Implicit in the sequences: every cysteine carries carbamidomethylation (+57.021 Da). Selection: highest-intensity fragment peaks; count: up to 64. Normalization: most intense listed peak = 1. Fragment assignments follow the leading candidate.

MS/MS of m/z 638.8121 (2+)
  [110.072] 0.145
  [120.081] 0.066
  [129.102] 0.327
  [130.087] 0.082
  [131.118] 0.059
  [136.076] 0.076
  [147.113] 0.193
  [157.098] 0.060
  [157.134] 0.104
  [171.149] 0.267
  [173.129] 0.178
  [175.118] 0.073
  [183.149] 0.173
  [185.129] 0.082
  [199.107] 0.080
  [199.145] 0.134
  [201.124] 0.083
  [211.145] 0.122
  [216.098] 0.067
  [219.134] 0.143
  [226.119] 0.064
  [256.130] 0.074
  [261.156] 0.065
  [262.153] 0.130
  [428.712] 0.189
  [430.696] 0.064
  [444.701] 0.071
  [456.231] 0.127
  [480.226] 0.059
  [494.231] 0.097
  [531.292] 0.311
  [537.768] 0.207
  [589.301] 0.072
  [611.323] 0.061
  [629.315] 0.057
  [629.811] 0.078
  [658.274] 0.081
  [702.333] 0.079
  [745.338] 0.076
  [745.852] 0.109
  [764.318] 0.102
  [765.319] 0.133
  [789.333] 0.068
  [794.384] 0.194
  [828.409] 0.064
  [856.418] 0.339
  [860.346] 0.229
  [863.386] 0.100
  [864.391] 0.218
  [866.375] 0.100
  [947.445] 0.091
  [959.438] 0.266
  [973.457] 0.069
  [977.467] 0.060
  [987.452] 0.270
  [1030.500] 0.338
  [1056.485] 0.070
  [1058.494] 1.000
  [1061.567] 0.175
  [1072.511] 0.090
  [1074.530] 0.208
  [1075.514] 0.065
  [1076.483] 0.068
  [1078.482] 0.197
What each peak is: 219.134 y2 | 1078.482 y9 | 199.145 b2 | 856.418 b7 | 428.712 b7^2 | 987.452 b8 | 494.231 b8^2 | 1058.494 b9 | 201.124 y2-H2O | 171.149 a2 | 1030.500 a9 | 629.811 parent-H2O^2
Rank 1: VVDEREQMAIS (50%)
Neutral mass: 1275.610 Da

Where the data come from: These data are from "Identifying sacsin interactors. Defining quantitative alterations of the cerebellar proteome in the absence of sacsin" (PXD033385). Species listed for the study: Homo sapiens and Mus musculus. Recorded for this sample: strain: C57BL/6; material: cerebellum; genotype: Sacs knockout; extract: whole tissue lysate (8 M urea); method: Orbitrap Exploris 480. The protease used was trypsin. MS/MS fragmentation: HCD.